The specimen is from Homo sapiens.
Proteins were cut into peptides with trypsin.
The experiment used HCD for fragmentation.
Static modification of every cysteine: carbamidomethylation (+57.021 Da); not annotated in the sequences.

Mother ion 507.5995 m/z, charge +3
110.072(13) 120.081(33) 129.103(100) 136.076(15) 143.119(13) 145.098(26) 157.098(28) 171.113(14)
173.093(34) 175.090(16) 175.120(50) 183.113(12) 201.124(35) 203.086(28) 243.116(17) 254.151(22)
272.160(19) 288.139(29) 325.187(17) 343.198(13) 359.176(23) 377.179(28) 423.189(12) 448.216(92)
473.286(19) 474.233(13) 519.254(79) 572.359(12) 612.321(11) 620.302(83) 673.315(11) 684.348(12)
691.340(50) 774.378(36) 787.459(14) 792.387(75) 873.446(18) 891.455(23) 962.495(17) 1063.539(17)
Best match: GVMAVTAVTATAASDR (confident)
Mods: none
Monoisotopic mass: 1519.7664 Da
Bond coverage: 13 of 15
From protein: Hepatoma-derived growth factor-related protein 2 (HDGFL2, Q7Z4V5)
Residues: 124-139
Taxon: Homo sapiens
Order not shown by the fragments: G1-V2, S14-D15
Ions assigned:
ion	m/z
a2+	129.10
internal AV-CO	143.12
internal TA-CO	145.10
b2+	157.10
internal AV	171.11
internal TA	173.09
internal MA-CO	175.09
y1+	175.12
internal VT-H2O	183.11
internal VT	201.12
internal MA	203.09
internal AVT-H2O	254.15
internal AVT	272.16
b3+	288.14
internal AVTA	343.20
b4+	359.18
y3+	377.18
y4+	448.22
y5+	519.25
b7-H2O+	612.32
y6+	620.30
y7+	691.34
y8-H2O+	774.38
y8+	792.39
y9-H2O+	873.45
y9+	891.46
y10+	962.50
y11+	1063.54